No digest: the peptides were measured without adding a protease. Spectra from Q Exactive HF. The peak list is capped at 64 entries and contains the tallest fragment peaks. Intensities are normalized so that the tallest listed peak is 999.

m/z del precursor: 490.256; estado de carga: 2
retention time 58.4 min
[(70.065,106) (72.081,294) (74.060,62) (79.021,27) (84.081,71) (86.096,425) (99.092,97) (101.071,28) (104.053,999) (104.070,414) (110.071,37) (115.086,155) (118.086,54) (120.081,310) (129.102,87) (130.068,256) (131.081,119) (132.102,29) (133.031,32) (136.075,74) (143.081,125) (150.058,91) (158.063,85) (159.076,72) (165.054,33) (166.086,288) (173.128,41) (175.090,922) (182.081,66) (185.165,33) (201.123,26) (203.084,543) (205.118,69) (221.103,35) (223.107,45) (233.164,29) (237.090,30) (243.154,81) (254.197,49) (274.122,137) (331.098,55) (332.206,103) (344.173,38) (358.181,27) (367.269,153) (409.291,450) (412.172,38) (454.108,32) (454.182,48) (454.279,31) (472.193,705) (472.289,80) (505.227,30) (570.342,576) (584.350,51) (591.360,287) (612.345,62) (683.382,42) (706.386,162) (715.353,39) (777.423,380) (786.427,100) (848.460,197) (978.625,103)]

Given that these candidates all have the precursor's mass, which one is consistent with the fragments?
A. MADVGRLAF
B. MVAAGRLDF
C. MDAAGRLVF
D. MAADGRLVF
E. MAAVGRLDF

Choose D, MAADGRLVF. The b and y ions that match come to 4 for A, 2 for B, 5 for C, 9 for D and 6 for E.

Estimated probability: 0.99
Peak assignments: 72.081 [imm(V)]; 86.096 [imm(L/I)]; 104.053 [imm(M)]; 115.086 [internal AA-CO]; 120.081 [imm(F)]; 143.081 [internal AA]; 166.086 [y1]; 175.090 [a2]; 203.084 [b2]; 274.122 [b3]; 358.181 [b7(2+)]; 591.360 [y5]; 706.386 [y6]; 715.353 [b7]; 777.423 [y7]; 848.460 [y8]